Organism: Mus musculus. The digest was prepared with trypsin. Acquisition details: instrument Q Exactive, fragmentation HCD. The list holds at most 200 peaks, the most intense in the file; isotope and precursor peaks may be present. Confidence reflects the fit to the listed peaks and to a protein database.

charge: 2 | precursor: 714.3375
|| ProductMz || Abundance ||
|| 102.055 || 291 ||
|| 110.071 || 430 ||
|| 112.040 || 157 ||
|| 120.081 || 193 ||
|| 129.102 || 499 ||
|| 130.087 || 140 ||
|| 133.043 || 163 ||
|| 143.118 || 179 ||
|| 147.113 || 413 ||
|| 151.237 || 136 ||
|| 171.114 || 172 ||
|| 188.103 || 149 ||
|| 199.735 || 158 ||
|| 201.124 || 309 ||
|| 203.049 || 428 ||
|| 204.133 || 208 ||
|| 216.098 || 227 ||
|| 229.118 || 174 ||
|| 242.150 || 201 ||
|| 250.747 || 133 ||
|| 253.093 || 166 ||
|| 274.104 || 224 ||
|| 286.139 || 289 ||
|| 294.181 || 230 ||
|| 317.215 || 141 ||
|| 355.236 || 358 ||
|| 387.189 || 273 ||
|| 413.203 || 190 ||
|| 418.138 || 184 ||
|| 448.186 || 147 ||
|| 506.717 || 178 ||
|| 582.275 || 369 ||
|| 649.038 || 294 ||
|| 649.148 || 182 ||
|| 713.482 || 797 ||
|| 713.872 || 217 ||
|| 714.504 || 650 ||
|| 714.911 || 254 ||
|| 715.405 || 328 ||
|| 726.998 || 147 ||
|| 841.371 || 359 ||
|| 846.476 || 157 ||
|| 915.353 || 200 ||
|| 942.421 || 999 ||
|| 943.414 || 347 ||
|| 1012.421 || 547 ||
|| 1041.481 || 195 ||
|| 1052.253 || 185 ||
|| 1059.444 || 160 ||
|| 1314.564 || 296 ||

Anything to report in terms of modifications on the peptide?
Yep: carbamidomethylation on C7 and carbamidomethylation on C9.

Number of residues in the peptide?
It has 12 residues.

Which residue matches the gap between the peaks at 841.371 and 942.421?
gap=101.050; residue=threonine (T); residue mass=101.048

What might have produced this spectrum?
IGDTVTC(cam)VC(cam)QFK
Est. probability: 99%
Other candidates: none

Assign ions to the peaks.
120.081 immonium F, 129.102 y1-H2O, 130.087 y1-NH3, 133.043 immonium C(cam), 143.118 a2, 147.113 y1, 171.114 b2, 274.104 int(GDT), 286.139 b3, 294.181 y2, 387.189 b4, 582.275 y4, 841.371 y6, 942.421 y7, 1041.481 y8, 1314.564 y11

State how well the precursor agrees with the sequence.
Taking 714.3365 as the calculated m/z, the error equals +1.4 ppm.

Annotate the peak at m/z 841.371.
Identity of m/z 841.371: y6 - the last 6 residues (CVCQFK), charge 1+.

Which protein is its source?
Tomoregulin-2 (Tmeff2, Q9QYM9), residues 83 to 94.